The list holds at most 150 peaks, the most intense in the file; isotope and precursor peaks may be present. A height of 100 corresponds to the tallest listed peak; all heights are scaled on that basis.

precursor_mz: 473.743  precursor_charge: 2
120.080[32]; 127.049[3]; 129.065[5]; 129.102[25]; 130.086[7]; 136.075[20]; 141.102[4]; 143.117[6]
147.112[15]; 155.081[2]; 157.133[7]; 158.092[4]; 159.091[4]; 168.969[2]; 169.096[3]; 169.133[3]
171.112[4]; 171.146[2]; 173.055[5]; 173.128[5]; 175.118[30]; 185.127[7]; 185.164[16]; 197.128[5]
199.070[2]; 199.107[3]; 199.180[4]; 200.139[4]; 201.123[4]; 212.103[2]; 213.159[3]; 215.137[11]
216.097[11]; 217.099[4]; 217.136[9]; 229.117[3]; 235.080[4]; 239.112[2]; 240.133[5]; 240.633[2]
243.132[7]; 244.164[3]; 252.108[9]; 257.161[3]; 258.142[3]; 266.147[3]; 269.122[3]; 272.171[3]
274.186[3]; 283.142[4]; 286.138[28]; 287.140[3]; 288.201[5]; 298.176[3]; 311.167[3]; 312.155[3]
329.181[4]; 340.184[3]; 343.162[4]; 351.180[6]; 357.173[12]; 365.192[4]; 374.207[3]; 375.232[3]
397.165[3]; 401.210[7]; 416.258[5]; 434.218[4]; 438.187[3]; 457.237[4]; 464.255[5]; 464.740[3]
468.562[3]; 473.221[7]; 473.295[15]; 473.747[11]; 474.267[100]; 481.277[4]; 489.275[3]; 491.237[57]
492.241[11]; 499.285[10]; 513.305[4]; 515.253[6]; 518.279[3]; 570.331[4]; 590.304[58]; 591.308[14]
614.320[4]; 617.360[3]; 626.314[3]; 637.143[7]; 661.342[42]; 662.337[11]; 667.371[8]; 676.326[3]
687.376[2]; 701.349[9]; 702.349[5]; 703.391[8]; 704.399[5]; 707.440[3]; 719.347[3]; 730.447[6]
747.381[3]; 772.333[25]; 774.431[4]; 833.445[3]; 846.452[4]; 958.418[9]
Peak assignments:
175.12 → y1
274.19 → y2
434.22 → y3
491.24 → y4
590.30 → y5
661.34 → y6
774.43 → y7
173.06 → b2
286.14 → b3
357.17 → b4
158.09 → y1-NH3
257.16 → y2-NH3
258.14 → a3
329.18 → a4
287.14 → b3 isotope
492.24 → y4 isotope
591.31 → y5 isotope
Best match: GDLAVGC(cam)VR
Confidence: firm
Also possible: none
Chemical formula: C38H67N13O13S | Explained intensity: 31% | Protein: JmjC domain-containing protein 5 (jmjd-5, Q17765) | Residues: 51-59

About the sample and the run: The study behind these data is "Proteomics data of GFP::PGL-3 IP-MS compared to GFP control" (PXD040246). The sample material stems from Caenorhabditis elegans. Experimental condition: material: embryos; treatment: heat stress (26 °C); extract: GFP-Trap immunoprecipitation. Cleavage enzyme: trypsin. Instrument and fragmentation method: Orbitrap Exploris 480, HCD.